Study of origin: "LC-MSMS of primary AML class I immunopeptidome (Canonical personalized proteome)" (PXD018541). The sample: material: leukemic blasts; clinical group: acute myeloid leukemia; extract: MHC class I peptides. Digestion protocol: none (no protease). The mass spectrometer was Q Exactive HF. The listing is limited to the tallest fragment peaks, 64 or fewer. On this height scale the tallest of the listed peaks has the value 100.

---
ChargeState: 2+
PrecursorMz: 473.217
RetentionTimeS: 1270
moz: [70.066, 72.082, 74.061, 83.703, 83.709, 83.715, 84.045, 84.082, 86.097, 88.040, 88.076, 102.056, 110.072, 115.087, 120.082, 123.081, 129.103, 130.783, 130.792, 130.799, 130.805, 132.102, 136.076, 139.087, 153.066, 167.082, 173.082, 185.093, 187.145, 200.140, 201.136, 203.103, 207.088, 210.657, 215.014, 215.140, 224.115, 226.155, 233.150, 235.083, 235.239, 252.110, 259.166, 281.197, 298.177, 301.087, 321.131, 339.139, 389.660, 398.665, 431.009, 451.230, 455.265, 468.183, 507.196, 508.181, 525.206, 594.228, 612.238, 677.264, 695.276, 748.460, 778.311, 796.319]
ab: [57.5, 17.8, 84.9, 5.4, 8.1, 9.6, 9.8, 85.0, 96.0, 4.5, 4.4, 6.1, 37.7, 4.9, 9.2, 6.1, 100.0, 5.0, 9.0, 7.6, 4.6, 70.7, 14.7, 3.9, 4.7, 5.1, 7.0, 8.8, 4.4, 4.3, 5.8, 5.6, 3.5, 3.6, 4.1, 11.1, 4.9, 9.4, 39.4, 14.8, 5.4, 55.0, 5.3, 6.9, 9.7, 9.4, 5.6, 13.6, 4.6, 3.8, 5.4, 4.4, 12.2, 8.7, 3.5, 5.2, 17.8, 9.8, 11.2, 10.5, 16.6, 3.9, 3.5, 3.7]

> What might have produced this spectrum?
NHSEGSTTL (confidence 99%)

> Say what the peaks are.
86.097: imm(L/I)
74.061: imm(T)
132.102: y1
252.110: b2
233.150: y2
110.072: imm(H)
525.206: b5
695.276: b7-H2O
235.083: b2-NH3
339.139: b3
612.238: b6
215.140: y2-H2O
84.045: imm(E-H2O)
594.228: b6-H2O
185.093: internal-TT-H2O
468.183: b4
102.056: imm(E)
203.103: internal-TT
321.131: b3-H2O
508.181: b5-NH3
224.115: a2
398.665: b8-H2O(2+)
796.319: b8-H2O
507.196: b5-H2O

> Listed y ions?
y1 and y2.

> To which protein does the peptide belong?
CD44 antigen (CD44, P16070), residues 548 to 556.

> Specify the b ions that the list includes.
b2, b3, b4, b5 and b6.

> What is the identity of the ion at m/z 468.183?
Peak m/z 468.183 -> b4: the first 4 residues (NHSE), charge 1+.